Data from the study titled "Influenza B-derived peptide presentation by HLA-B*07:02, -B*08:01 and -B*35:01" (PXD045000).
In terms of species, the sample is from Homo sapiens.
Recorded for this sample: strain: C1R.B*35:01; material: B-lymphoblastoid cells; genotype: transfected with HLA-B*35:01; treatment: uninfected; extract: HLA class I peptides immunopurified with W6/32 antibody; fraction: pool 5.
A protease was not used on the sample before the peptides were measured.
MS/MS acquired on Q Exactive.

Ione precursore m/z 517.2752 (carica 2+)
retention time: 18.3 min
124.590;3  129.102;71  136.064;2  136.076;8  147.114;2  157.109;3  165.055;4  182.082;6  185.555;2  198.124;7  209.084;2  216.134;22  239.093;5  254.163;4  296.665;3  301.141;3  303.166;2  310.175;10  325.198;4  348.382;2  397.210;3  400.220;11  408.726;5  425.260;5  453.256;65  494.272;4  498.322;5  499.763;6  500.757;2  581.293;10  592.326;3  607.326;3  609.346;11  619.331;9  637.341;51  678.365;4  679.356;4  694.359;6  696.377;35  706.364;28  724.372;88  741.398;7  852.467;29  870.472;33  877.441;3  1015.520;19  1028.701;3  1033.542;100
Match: RPAQPSSKY - 0.99
Calculated mass: 1032.5352 Da
Matched intensity: 71%
Bonds covered: 7 of 8
Protein: CXXC-type zinc finger protein 1 (CXXC1, Q9P0U4)
Protein positions: 382-390
Neutral mass: 1032.536 Da
Residues whose order the peaks leave open: P5-S6
Fragment ions: 136.076 -> immonium Y, 182.082 -> y1, 198.124 -> internal SK-H2O, 216.134 -> internal SK, 254.163 -> b2, 303.166 -> internal SSK, 310.175 -> y2, 325.198 -> b3, 397.210 -> y3, 400.220 -> internal PSSK, 425.260 -> a4, 453.256 -> b4, 581.293 -> y5, 609.346 -> a6, 619.331 -> b6-H2O, 637.341 -> b6, 696.377 -> a7, 706.364 -> b7-H2O, 724.372 -> b7, 852.467 -> b8, 877.441 -> y8, 1033.542 -> parent